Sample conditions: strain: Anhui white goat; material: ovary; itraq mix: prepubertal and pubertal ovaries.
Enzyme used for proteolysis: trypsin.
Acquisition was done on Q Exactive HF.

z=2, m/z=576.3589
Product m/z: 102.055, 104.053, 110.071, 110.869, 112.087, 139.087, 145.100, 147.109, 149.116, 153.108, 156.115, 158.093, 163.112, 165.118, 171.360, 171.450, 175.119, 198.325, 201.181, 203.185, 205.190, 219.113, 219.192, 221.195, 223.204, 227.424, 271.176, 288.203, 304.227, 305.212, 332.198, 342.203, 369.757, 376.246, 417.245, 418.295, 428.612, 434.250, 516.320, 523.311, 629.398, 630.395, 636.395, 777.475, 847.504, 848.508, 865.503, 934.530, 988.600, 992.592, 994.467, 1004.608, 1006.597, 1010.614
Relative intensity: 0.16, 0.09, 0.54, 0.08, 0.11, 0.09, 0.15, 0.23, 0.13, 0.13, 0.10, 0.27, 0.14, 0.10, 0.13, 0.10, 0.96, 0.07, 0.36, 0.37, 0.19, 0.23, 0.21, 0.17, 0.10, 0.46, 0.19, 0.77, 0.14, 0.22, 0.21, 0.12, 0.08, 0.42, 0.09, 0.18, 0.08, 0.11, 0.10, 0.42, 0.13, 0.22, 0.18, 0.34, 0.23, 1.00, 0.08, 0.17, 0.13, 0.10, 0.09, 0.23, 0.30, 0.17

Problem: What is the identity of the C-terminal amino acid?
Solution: Arginine, symbol R.

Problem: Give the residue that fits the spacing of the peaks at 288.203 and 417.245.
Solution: The step is 129.042; glutamate (E) has residue mass 129.043 and matches it.

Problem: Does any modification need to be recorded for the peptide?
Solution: Yes; an iTRAQ 8-plex tag on the N-terminus.

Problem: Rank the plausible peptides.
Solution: (+304.21)-AFIVELR
Reliability: 0.99

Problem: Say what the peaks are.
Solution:
ion	m/z
immonium E	102.055
immonium R-17	112.087
y1-17	158.093
y1	175.119
y2-17	271.176
y2	288.203
cleaved tag	305.212
int IVE	342.203
b1	376.246
y3	417.245
y4	516.320
b2	523.311
y5	629.398
b3	636.395

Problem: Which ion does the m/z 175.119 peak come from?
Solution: The ion observed at m/z 175.119 is y1. It represents the last residue (R), charge 1+.

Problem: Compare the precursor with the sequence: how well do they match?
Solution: Calc. m/z 576.3581, error +1.3 ppm.

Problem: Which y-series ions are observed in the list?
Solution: y1, y2, y3, y4 and y5.